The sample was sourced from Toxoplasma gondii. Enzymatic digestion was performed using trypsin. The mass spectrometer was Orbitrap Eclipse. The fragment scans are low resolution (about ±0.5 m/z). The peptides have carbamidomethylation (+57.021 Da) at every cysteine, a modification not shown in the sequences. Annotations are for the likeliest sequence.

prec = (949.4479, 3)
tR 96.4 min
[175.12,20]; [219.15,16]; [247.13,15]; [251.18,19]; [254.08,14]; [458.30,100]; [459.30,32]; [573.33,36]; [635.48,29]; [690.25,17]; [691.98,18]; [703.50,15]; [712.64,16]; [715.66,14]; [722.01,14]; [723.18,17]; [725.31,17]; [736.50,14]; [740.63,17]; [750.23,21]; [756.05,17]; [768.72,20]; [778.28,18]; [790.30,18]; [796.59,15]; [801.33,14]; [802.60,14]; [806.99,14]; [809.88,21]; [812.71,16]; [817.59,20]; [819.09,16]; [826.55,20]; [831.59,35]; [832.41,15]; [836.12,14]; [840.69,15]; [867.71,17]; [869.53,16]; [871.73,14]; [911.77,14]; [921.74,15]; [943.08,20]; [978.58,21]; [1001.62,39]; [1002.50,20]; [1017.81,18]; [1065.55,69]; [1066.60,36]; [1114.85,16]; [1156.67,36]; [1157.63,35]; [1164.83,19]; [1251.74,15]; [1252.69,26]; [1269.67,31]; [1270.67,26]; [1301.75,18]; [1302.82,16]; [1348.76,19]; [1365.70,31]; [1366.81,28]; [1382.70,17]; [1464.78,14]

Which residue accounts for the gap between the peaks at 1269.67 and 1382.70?
With a residue mass of 113.08, leucine or isoleucine (L/I) matches the gap of 113.03.

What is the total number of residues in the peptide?
Residues: 25.

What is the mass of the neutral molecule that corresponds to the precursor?
2845.322 Da, where the mass equals 3 times (m/z − 1.00728).

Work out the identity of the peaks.
m/z 175.12: y1
m/z 458.30: y4
m/z 573.33: y5
m/z 831.59: y7
m/z 978.58: y8
m/z 1065.55: y9
m/z 1164.83: y10
m/z 1251.74: y11
m/z 1365.70: y12
m/z 1464.78: y13
m/z 247.13: b2
m/z 1156.67: b10
m/z 1269.67: b11
m/z 1382.70: b12
m/z 691.98: b12^2+
m/z 1252.69: b11-NH3
m/z 219.15: a2
m/z 459.30: y4 iso1
m/z 832.41: y7 iso1
m/z 1066.60: y9 iso1
m/z 1270.67: b11 iso1
m/z 1366.81: y12 iso1

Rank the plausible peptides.
1. FVATFM(ox)QEGELLVNSVSM(ox)EEDPSVR: confident, 99%

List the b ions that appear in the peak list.
b2, b10, b11 and b12.

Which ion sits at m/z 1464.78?
The peak at m/z 1464.78 is the ion y13, which here means the last 13 residues (VNSVSMEEDPSVR), charge 1+.